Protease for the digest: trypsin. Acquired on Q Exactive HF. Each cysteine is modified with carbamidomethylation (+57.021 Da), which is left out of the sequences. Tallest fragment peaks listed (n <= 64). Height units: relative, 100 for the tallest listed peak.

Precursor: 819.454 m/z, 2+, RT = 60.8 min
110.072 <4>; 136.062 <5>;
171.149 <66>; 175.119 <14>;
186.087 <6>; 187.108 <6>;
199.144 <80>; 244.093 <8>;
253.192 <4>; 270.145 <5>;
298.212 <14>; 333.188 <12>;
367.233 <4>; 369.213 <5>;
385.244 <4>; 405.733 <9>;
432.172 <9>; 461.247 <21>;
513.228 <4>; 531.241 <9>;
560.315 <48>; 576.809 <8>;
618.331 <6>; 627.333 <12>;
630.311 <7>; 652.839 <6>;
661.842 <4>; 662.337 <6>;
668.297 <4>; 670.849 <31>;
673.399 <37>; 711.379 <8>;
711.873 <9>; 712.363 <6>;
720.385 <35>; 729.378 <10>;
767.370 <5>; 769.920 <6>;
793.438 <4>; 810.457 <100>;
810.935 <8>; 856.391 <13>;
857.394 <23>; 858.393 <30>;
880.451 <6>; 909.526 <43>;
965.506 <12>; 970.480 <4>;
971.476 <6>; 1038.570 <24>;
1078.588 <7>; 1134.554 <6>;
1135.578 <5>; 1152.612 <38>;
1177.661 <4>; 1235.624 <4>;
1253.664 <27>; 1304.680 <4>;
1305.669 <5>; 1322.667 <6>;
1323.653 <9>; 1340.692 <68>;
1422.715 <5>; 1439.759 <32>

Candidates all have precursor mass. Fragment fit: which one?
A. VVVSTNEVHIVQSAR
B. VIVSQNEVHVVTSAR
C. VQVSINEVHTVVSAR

The answer is A, VVVSTNEVHIVQSAR. b and y ions matched: 25 for A, 3 for B and 3 for C.

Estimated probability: 99%
Matched peaks: y7 810.46; b2 199.14; y12 1340.69; a2 171.15; y5 560.32; y8 909.53; y10 1152.61; y6 673.40; y13^2 720.39; y13 1439.76; y12^2 670.85; y11 1253.66; y9 1038.57; y4 461.25; y1 175.12; b3 298.21; y3 333.19; y11^2 627.33; b9 965.51; b7 729.38; y7^2 405.73; STNE internal 432.17; y12-NH3 1323.65; y13-NH3^2 711.87; parent-NH3^2 810.94; NE internal 244.09; y10^2 576.81; b10 1078.59; y12-NH3^2 662.34; y11-H2O^2 618.33; VS internal 187.11; y14^2 769.92; y10-NH3 1135.58; y12-H2O^2 661.84; H immonium 110.07; b11 1177.66; b4 385.24; y7-NH3 793.44; b4-H2O 367.23